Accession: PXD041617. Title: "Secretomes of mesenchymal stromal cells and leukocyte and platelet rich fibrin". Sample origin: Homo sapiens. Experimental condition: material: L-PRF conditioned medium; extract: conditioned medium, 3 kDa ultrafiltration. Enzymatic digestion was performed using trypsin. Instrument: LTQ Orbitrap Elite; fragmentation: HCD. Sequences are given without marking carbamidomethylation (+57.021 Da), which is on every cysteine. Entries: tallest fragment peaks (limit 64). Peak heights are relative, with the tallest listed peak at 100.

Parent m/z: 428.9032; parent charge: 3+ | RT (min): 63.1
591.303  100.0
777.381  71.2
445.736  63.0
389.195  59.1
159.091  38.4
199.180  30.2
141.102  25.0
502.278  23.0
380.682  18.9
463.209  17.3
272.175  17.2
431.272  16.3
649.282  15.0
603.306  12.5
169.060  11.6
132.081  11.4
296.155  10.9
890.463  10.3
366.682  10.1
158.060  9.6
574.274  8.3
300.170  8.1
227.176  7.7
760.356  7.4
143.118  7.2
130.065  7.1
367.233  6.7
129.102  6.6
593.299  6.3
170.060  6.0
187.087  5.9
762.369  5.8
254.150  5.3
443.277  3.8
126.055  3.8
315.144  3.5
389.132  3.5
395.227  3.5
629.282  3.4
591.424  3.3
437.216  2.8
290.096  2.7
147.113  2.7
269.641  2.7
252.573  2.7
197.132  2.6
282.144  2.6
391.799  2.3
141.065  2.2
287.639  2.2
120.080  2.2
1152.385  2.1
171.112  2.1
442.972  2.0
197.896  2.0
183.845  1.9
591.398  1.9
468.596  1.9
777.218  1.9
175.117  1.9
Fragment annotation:
147.113  y1 +K
431.272  y3 +QR
591.303  y4 +C
296.155  y4 2+
777.381  y5 +W
389.195  y5 2+
890.463  y6 +L
445.736  y6 2+
502.278  y7 2+ +L
169.060  b2 +(pyro)-EG
282.144  b3 +L
395.227  b4 +L
129.102  y1-H2O
574.274  y4-NH3
287.639  y4-NH3 2+
760.356  y5-NH3
380.682  y5-NH3 2+
141.065  a2
254.150  a3
367.233  a4
143.118  int. GL-CO
171.112  int. GL
199.180  int. LL-CO
227.176  int. LL
272.175  int. LW-CO
300.170  int. LW
159.091  W immonium
Suggested sequence: (pyro)-EGLLLWCQRK
Estimated probability: 0.75
Lower-ranked matches: another sequence or form (0.25)
Neutral mass: 1283.688 Da